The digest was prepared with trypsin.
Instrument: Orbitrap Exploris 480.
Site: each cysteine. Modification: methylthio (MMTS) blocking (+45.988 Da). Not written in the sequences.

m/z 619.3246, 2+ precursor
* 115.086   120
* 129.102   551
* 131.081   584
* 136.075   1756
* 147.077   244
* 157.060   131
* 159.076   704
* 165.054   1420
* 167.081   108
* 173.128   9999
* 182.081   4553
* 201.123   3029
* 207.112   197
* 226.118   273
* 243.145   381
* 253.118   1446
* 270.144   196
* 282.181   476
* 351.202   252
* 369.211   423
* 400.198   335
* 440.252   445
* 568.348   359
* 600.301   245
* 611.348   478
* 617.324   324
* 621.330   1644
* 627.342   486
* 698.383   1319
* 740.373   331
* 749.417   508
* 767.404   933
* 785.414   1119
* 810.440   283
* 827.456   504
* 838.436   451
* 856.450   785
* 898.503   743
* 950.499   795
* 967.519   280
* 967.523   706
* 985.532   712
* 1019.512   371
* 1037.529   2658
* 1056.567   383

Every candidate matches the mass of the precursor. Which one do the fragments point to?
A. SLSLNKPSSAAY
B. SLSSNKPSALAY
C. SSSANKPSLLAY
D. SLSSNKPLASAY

Option D: SLSSNKPLASAY.

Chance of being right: 99%
What each peak is:
mz,ion
182.081,y1
253.118,y2
621.330,y6
749.417,y7
950.499,y9
1037.529,y10
201.123,b2
617.324,b6
827.456,b8
898.503,b9
985.532,b10
1056.567,b11
1019.512,y10-H2O
270.144,b3-H2O
600.301,b6-NH3
810.440,b8-NH3
967.519,b10-H2O
173.128,a2
131.081,internal AS-CO
159.076,internal AS
243.145,internal NK
282.181,internal PLA
369.211,internal PLAS
440.252,internal PLASA
136.075,imm Y